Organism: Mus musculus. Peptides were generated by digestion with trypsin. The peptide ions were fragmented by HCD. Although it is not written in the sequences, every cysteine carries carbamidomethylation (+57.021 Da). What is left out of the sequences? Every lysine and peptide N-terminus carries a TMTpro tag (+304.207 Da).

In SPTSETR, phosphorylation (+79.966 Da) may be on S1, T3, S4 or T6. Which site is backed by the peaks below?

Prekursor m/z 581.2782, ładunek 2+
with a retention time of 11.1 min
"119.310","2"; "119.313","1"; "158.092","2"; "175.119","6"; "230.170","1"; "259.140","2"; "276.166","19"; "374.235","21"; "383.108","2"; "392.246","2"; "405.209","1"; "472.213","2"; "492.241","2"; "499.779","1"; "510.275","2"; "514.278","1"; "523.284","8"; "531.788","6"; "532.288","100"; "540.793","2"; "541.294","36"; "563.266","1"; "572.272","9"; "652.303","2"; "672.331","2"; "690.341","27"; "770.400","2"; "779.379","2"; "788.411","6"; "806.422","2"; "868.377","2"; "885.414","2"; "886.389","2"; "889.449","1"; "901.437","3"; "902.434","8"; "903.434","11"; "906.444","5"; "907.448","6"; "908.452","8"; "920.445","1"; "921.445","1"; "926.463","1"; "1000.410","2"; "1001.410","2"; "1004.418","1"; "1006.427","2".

The modification lies on S1, hence S[Phospho]PTSETR. The evidence from b1 at 472.213 and y6 at 690.341 fits S1 and not T3. The ions b1 at 472.213, y4 at 492.241 and y6 at 690.341 fit S1 and not S4. Modification at S1 explains y2 at 276.166, y4 at 492.241 and y6 at 690.341; modification at T6 does not.

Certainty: high, 99%
Fragment matches: 158.092 y1-NH3 | 175.119 y1 | 259.140 y2-NH3 | 276.166 y2 | 405.209 y3 | 472.213 b1 | 492.241 y4 | 532.288 prec-H3PO4++ | 572.272 prec-H2O++ | 652.303 b3-H2O | 672.331 y6-H2O | 690.341 y6 | 788.411 b5-H3PO4 | 868.377 b5-H2O | 886.389 b5